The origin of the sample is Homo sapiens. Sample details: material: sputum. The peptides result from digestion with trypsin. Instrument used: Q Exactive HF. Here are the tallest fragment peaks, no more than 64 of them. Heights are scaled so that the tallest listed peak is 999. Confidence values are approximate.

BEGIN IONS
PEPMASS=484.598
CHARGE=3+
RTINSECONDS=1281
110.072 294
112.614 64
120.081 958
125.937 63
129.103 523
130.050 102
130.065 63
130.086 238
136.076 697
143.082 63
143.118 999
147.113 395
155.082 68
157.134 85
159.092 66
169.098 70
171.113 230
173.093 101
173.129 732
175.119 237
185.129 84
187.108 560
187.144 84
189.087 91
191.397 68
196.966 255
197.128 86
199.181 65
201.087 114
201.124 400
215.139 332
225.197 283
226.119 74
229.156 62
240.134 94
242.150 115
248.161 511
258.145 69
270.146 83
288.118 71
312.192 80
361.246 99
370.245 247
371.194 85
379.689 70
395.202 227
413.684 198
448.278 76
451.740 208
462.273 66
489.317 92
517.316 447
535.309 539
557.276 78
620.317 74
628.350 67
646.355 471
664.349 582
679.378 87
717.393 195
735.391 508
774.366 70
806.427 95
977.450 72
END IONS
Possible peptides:
1) KALGFEAAESSLTK, 99%
Mods: none
Monoisotopic mass: 1450.7668 Da
Matched intensity: 45%
Bond coverage: 10 of 13
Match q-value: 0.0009
Protein's organism: Homo sapiens
Specificity: one end was not made by the enzyme
Residues whose order the peaks leave open: K1-G4
Ion assignments:
immonium F 120.081
y1-H2O+ 129.103
y1-NH3+ 130.086
y1+ 147.113
ALG internal 242.150
y2+ 248.161
AES internal 288.118
y3+ 361.246
b4+ 370.245
y8-NH3++ 395.202
y4+ 448.278
a5+ 489.317
b5+ 517.316
y5+ 535.309
b6-H2O+ 628.350
b6+ 646.355
y6+ 664.349
b7+ 717.393
y7+ 735.391
y8+ 806.427